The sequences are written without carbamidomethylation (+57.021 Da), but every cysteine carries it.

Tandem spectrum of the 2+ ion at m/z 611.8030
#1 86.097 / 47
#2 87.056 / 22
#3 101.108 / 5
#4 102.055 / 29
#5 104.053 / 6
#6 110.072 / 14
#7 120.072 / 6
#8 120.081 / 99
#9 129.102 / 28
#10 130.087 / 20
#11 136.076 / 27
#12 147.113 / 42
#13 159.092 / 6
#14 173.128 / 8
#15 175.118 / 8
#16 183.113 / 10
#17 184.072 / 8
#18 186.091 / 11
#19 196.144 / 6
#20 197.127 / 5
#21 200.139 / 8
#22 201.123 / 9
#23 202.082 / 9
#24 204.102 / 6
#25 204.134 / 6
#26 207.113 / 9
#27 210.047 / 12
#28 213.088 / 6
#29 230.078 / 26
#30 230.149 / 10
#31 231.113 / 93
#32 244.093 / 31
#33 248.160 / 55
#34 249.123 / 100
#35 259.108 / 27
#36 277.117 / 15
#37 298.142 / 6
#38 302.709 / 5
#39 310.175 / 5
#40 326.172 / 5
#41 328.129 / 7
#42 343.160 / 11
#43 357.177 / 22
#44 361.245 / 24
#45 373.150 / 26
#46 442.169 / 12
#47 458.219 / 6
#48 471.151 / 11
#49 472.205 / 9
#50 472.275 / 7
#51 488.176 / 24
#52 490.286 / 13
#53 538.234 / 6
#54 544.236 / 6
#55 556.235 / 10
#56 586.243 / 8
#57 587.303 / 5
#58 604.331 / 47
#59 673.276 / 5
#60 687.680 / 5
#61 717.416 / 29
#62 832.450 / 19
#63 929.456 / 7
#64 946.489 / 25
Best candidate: EFNDINEITK (prob. 0.99)
Modified residues: none; Calculated mass: 1221.5877 Da; Mass error: +3.0 ppm; Share of listed intensity explained: 70%; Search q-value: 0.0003; Protein: Laminin-like protein epi-1 (epi-1, Q21313); Residues: 2176-2185; Residues the ladder does not order: E1-F2
What each peak is: 249.123 -> a2, 120.081 -> imm. F, 248.160 -> y2, 604.331 -> y5, 86.097 -> imm. L/I, 147.113 -> y1, 244.093 -> NE internal, 717.416 -> y6, 102.055 -> a1, 129.102 -> y1-H2O, 259.108 -> b2-H2O, 230.078 -> ND internal, 373.150 -> b3-H2O, 946.489 -> y8, 361.245 -> y3, 488.176 -> b4-H2O, 87.056 -> imm. N, 357.177 -> INE internal, 130.087 -> y1-NH3, 832.450 -> y7, 277.117 -> b2, 490.286 -> y4, 343.160 -> NDI internal, 230.149 -> y2-H2O, 472.205 -> DINE internal, 202.082 -> ND-CO internal, 472.275 -> y4-H2O, 929.456 -> y8-NH3, 587.303 -> y5-NH3, 101.108 -> imm. K

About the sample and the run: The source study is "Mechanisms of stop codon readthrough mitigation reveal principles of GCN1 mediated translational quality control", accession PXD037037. Organisms in this study: Caenorhabditis elegans and Homo sapiens. Enzyme used for proteolysis: trypsin. Instrument = Q Exactive HF; fragmentation = HCD.